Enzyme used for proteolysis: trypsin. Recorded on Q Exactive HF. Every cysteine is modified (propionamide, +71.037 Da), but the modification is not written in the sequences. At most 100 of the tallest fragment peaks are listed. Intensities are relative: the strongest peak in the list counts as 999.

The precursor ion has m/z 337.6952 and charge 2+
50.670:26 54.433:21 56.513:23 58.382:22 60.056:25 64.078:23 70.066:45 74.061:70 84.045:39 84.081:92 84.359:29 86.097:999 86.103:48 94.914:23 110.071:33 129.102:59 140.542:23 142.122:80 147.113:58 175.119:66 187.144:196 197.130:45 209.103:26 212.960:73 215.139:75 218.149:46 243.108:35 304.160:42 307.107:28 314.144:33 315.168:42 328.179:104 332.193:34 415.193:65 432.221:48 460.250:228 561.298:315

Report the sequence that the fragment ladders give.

Since the precursor at m/z 337.6952 has charge 2+, its neutral mass is 673.376 Da.

y series, read from the C-terminus, starting from water plus a proton (19.018):
y1 147.113: +128.095 = K
y2 218.149: +71.036 = A
y3 332.193: +114.044 = N
y? 460.250: +128.057 = perhaps Q, or A + G (order unknown)
y? 561.298: +101.048 = T
From the final y ion to the full peptide (MH+): 113.09 = L/I

What the steps support is LT<128.057>NAK; they leave the rest open. Any L could be I.

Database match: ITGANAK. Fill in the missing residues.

128.057 = GA (calculated 128.059)
Peptide mass: 673.376 Da (calculated).

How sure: 98%
Marked peaks:
74.061 → immonium T
84.081 → immonium K-NH3
86.097 → immonium L/I
129.102 → y1-H2O
147.113 → y1
187.144 → a2
197.130 → b2-H2O
215.139 → b2
218.149 → y2
243.108 → internal GAN
314.144 → internal GANA
315.168 → y3-NH3
332.193 → y3
460.250 → y5
561.298 → y6